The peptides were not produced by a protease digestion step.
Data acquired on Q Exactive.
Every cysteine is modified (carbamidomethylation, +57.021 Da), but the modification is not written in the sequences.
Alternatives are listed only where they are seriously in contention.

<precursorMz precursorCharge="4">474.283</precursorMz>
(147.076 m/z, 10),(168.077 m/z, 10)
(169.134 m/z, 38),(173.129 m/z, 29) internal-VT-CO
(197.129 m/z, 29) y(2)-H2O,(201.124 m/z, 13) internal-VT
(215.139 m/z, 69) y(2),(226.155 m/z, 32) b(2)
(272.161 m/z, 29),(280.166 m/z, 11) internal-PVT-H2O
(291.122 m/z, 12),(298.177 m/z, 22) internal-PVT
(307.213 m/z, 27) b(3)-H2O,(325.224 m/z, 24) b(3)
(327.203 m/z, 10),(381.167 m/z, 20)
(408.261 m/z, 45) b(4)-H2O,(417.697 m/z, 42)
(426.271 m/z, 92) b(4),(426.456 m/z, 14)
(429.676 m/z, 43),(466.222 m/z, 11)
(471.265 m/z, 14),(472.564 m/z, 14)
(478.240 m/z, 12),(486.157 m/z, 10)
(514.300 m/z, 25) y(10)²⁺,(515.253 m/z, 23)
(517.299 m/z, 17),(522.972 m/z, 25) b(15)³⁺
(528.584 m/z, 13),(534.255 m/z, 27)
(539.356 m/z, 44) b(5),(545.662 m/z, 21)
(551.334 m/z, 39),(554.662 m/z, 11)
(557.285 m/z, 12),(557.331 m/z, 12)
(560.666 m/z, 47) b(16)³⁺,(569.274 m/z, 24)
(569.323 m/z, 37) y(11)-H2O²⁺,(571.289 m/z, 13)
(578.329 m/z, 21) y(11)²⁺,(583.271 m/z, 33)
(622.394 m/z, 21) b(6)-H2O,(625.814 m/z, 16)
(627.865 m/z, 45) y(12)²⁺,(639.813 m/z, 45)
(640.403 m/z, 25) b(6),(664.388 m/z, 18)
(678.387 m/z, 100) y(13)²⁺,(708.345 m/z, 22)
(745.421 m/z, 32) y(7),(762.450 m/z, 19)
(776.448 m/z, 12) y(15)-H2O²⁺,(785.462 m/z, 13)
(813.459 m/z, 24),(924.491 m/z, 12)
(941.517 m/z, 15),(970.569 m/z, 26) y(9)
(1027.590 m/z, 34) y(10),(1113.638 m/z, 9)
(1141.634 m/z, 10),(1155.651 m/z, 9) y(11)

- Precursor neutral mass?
  By the relation M = (m/z − 1.00728) × 4, M is 1893.103 Da.

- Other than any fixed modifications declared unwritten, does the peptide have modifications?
  No reportable modification.

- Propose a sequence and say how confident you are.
  KPVTITVQGPKSSRSLPV
Confidence: high

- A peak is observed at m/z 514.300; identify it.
  m/z 514.300 represents y(10)²⁺, namely the last 10 residues (GPKSSRSLPV), charge 2+.